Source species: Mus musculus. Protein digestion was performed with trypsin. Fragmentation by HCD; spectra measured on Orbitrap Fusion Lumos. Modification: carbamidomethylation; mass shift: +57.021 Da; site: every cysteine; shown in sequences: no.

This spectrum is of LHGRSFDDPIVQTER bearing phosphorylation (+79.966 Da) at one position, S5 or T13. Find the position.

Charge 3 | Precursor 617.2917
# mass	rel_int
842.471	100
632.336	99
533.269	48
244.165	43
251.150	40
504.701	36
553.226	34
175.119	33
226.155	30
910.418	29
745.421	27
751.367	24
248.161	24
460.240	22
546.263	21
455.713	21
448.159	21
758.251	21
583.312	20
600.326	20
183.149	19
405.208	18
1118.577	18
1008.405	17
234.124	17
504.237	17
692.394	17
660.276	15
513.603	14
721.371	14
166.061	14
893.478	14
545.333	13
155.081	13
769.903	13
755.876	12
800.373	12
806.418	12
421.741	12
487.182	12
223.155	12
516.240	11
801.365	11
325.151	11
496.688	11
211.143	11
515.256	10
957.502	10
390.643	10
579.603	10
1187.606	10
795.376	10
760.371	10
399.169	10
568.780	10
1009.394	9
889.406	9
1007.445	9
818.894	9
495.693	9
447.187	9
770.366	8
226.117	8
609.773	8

ion(s): y4 at 533.269, y5 at 632.336 and y7 at 842.471 | fits: S5 | does not fit: T13. The site of modification is S5; the peptide is LHGRS[+79.9663]FDDPIVQTER.

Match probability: 0.99
Peak assignments: 175.119 = y1, 183.149 = internal PI-CO, 211.143 = internal PI, 223.155 = a2, 251.150 = b2, 405.208 = y3, 421.741 = y7 2+, 447.187 = b7 2+, 455.713 = b8-H3PO4 2+, 495.693 = b8-H2O 2+, 504.237 = b9-H3PO4 2+, 504.701 = b8 2+, 515.256 = y4-H2O, 516.240 = y4-NH3, 533.269 = y4, 553.226 = b9 2+, 609.773 = b10 2+, 632.336 = y5, 745.421 = y6, 751.367 = y13-H3PO4 2+, 800.373 = y13 2+, 842.471 = y7, 910.418 = b8-H3PO4, 957.502 = y8, 1008.405 = b8